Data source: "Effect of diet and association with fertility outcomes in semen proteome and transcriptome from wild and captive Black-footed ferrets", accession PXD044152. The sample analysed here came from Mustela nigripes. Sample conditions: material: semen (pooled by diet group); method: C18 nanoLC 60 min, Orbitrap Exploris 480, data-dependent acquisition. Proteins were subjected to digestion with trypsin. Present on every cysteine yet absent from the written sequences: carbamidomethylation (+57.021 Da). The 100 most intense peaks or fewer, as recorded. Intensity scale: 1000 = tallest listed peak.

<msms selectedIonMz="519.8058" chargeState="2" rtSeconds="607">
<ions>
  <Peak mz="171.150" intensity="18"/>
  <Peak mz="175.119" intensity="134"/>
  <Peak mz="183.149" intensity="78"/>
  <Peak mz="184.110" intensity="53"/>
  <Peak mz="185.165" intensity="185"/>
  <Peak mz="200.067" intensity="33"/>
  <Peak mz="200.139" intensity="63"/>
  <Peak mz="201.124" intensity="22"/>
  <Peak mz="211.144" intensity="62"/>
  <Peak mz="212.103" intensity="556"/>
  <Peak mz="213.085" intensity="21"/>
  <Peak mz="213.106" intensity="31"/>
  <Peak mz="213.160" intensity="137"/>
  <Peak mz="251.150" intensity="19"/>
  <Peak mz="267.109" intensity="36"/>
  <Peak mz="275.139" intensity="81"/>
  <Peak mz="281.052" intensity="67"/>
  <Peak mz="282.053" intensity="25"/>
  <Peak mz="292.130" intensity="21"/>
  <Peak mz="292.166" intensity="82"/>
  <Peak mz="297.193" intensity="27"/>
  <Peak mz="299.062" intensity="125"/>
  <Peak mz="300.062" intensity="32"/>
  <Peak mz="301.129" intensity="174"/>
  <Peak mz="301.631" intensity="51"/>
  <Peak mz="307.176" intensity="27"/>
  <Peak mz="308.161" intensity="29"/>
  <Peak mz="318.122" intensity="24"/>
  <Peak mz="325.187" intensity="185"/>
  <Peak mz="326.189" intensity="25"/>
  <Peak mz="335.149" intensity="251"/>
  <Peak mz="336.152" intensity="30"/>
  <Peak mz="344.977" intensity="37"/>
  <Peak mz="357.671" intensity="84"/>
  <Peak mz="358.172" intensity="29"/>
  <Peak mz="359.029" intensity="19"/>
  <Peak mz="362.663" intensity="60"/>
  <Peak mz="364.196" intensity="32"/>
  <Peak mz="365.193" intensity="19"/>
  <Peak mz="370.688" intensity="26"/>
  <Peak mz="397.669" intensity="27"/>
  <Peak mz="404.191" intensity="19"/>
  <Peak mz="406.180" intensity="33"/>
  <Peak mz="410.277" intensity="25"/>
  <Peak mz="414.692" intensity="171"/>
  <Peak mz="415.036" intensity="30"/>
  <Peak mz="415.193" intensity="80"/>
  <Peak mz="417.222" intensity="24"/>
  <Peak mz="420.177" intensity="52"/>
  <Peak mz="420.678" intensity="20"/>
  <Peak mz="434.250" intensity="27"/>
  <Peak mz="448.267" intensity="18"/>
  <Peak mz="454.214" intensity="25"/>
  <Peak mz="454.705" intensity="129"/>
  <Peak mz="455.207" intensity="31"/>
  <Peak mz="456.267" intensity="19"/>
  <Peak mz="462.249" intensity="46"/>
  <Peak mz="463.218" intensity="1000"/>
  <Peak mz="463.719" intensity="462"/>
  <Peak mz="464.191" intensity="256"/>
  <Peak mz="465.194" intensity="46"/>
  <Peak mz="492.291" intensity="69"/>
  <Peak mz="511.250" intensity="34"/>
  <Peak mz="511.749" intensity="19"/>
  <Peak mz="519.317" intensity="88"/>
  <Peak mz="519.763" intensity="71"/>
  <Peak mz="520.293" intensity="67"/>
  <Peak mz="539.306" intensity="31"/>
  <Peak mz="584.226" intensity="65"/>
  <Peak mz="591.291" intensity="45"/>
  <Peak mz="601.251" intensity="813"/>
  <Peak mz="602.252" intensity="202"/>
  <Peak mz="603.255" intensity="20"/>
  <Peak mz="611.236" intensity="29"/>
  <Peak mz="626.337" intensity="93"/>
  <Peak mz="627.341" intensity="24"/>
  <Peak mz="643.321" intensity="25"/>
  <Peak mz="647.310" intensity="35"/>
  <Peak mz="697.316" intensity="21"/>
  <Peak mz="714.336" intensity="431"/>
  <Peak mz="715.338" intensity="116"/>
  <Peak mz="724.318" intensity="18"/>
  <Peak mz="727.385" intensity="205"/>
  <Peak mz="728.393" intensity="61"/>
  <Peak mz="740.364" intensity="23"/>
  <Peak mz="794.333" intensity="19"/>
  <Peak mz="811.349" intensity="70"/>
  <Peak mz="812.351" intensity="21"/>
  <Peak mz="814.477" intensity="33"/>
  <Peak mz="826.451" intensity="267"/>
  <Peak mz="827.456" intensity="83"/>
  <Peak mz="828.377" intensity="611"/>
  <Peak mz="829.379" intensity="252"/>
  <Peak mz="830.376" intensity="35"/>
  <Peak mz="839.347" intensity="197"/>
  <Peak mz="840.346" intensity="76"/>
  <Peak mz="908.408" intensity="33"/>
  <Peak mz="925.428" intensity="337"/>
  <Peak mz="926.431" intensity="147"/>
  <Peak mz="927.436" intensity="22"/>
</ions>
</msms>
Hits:
1) LVVTSVQHR | 90%
Modifications: none
Chemical formula: C45H79N15O13
Calculated monoisotopic mass: 1037.5982 Da
Matched intensity: 12%
Bond coverage: 5 of 8
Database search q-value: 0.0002
Protein: Alpha-2-antiplasmin (SERPINF2, M3YNY6)
Precursor neutral mass: 1037.597 Da
Peaks accounted for:
175.12: y1
185.17: a2
213.16: b2
364.20: y6++
539.31: y4
626.34: y5
627.34: y5 isotope
727.39: y6
728.39: y6 isotope
826.45: y7
827.46: y7 isotope
Further peaks fit a co-eluting peptide: IPNIHECR, charge 2, m/z 519.76; its peaks: b2 211.14, b3 325.19, y2 335.15, y3 464.19, y4 601.25, y5 714.34, y6 828.38, y7 925.43